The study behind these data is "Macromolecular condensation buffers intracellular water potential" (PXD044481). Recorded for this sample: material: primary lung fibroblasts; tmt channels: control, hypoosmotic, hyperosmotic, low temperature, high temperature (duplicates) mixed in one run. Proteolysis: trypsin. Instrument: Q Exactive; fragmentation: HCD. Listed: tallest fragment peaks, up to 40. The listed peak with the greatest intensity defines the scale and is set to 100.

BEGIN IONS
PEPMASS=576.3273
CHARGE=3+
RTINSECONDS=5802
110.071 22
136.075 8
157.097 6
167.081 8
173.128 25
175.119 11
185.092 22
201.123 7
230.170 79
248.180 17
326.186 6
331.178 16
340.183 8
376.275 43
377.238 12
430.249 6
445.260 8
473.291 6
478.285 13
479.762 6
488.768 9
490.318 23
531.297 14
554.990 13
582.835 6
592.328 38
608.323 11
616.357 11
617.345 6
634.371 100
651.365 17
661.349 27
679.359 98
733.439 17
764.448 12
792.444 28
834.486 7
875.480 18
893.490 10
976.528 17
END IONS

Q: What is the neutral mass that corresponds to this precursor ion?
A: Using (m/z − 1.00728) × 3, the mass is 1725.960 Da.

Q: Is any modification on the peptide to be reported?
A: Yes. Mods: a TMT 6/10/11-plex tag on the N-terminus and a TMT 6/10/11-plex tag on K12.

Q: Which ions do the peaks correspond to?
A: 376.275 y(1) +K[TMT6plex], 490.318 y(2) +N, 634.371 y(4) +GS, 733.439 y(5) +V, 834.486 y(6) +T, 377.238 b(1) +[TMT6plex]-F, 478.285 b(2) +T, 592.328 b(3) +N, 679.359 b(4) +S, 792.444 b(5) +L, 893.490 b(6) +T, 473.291 y(2)-NH3, 616.357 y(4)-H2O, 617.345 y(4)-NH3, 661.349 b(4)-H2O, 875.480 b(6)-H2O, 976.528 b(7)-H2O, 651.365 a(4), 764.448 a(5), 157.097 internal VG, 173.128 internal SL-CO, 201.123 internal SL, 230.170 tag ion

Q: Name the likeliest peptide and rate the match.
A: [TMT6plex]-FTNSLTTVGSNK[TMT6plex]
Match confidence: near certain

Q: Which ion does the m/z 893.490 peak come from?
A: m/z 893.490 is labelled b(6), which refers to the first 6 residues (FTNSLT), charge 1+.